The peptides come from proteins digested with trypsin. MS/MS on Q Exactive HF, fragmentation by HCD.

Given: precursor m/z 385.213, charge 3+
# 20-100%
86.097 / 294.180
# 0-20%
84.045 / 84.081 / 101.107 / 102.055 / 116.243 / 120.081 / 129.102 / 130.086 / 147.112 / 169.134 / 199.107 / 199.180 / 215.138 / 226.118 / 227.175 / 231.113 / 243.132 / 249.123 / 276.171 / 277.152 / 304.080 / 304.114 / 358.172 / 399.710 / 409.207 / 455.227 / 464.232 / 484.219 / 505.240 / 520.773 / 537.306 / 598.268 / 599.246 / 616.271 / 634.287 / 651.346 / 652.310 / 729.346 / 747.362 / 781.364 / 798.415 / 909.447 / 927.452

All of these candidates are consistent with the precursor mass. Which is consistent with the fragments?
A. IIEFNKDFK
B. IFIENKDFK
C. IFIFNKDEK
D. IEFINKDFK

The answer is A.

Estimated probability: 99%
Annotation:
imm(E-H2O): 84.05
imm(K-NH3): 84.08
imm(L/I): 86.10
imm(K): 101.11
imm(E): 102.06
imm(F): 120.08
y1-H2O+: 129.10
y1-NH3+: 130.09
y1+: 147.11
a2+: 199.18
internal IE-CO: 215.14
b2+: 227.18
internal IE: 243.13
y2-H2O+: 276.17
y2-NH3+: 277.15
y2+: 294.18
internal NKD: 358.17
y6++: 399.71
y3+: 409.21
y7-H2O++: 455.23
y7++: 464.23
internal FNKD: 505.24
y8++: 520.77
y4+: 537.31
y5+: 651.35
y6+: 798.42
y7-H2O+: 909.45
y7+: 927.45